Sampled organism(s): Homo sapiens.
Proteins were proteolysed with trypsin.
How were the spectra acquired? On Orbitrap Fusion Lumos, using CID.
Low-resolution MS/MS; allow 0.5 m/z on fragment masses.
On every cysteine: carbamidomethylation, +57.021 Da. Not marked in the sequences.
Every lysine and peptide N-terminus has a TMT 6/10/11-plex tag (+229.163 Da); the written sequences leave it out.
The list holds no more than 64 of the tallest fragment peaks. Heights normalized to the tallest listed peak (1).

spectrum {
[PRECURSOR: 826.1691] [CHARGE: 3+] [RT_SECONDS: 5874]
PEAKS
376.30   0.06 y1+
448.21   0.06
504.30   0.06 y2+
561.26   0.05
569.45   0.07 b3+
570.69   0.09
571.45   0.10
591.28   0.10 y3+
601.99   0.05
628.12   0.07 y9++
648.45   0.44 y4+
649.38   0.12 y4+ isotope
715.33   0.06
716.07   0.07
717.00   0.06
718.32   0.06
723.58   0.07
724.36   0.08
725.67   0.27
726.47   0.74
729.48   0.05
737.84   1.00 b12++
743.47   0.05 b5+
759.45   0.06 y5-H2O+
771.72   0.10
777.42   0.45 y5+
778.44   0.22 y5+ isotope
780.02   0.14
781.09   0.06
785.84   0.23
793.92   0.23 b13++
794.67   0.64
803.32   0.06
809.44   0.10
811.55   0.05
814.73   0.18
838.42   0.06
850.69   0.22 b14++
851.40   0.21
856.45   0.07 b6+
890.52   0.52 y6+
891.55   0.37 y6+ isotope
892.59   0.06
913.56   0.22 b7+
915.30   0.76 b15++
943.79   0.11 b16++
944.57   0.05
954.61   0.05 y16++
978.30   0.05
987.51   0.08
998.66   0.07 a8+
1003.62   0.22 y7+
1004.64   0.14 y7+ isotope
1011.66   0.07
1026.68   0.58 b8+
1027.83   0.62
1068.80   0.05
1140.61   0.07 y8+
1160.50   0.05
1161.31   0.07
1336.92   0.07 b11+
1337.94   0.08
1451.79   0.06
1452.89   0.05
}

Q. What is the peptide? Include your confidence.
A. LLLSSLGIPVNHLIEGSQK
Match probability: 99%